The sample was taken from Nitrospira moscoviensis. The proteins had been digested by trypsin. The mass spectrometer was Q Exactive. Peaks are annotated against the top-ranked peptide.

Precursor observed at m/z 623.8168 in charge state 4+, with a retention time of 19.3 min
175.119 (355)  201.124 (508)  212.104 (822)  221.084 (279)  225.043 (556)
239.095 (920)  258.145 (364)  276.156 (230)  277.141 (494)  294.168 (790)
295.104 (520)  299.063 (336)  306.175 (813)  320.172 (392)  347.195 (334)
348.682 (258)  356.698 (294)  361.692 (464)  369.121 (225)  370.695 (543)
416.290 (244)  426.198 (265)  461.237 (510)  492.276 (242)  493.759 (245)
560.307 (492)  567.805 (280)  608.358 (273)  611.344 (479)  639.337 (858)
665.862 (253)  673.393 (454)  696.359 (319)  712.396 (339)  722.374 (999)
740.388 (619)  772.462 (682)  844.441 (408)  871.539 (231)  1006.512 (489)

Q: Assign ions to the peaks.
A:
- y(2) +EK, 276.156
- y(3) +A, 347.195
- y(4) +N, 461.237
- y(5) +V, 560.307
- y(6) +I, 673.393
- y(7) +V, 772.462
- y(8) +V, 871.539
- b(2) +HR, 294.168
- b(4) +PT, 492.276
- b(5) +F, 639.337
- b(5)^2+, 320.172
- b(6) +T, 740.388
- b(6)^2+, 370.695
- y(2)-18, 258.145
- b(2)-17, 277.141
- b(6)-18, 722.374
- b(6)-18^2+, 361.692
- a(5), 611.344
- a(6), 712.396
- internal PN, 212.104
- internal PNVD, 426.198

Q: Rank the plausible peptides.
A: HRPTFTPNVDM[Oxidation]GDHVVIVNAEK
Match probability: 99%
Also possible: none

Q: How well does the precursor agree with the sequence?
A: Using the theoretical m/z of 623.8142, one obtains an error of +4.1 ppm.

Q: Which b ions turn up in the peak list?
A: b2, b4, b5 and b6.